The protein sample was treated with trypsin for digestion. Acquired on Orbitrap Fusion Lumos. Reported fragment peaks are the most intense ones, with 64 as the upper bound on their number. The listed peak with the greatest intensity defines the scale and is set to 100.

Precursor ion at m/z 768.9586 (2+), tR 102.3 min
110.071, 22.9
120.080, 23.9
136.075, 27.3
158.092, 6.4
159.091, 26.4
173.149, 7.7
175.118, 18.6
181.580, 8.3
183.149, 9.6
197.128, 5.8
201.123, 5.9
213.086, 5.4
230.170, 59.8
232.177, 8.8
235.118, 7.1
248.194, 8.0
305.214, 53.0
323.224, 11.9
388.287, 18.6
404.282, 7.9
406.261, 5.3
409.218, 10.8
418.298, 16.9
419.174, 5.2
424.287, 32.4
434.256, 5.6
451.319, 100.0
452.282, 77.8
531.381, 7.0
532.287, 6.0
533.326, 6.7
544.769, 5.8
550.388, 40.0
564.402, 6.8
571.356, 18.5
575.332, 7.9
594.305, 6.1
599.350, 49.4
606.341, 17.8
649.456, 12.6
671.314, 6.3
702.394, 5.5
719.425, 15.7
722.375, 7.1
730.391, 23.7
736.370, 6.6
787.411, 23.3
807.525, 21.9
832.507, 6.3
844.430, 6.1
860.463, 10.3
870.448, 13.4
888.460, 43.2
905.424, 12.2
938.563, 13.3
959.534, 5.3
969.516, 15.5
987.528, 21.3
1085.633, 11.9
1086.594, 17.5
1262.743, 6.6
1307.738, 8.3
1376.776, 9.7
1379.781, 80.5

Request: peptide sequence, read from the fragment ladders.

Charge 2+ and m/z 768.9586 put the neutral mass of the precursor at 1535.903 Da.

Reading from the C-terminal end, the y series starts at water plus a proton (19.018):
y1 451.319: +432.301 = K(+304.21)
y2 550.388: +99.069 = V
y3 649.456: +99.068 = V
y5 807.525: +158.069 = possibly A + S, or G + T
y6 938.563: +131.038 = M
y7 1085.633: +147.070 = F
From the last y ion to the intact peptide (MH+): 451.28 = F with the terminal +304.21

Here is the b series, read from the N-terminus and starting from a proton (1.007):
b1 452.282: +451.275 = F with the terminal +304.21
b2 599.350: +147.068 = F
b3 730.391: +131.041 = M
b4 787.411: +57.020 = G
b5 888.460: +101.049 = T
b6 987.528: +99.068 = V
b7 1086.594: +99.066 = V
From the end of the b ladder to the whole peptide (MH+, less water): 432.31 = K(+304.21)

(+304.21)-FFMGTVVK(+304.21), calculated mass 1535.903 Da, is the peptide that was matched.

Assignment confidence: 0.99
Fragment ions:
  451.319 y1
  550.388 y2
  649.456 y3
  807.525 y5
  938.563 y6
  1085.633 y7
  452.282 b1
  599.350 b2
  730.391 b3
  787.411 b4
  888.460 b5
  987.528 b6
  1086.594 b7
  870.448 b5-18
  969.516 b6-18
  424.287 a1
  571.356 a2
  702.394 a3
  860.463 a5
  959.534 a6
  201.123 int TV
  120.080 immonium F
  305.214 tag ion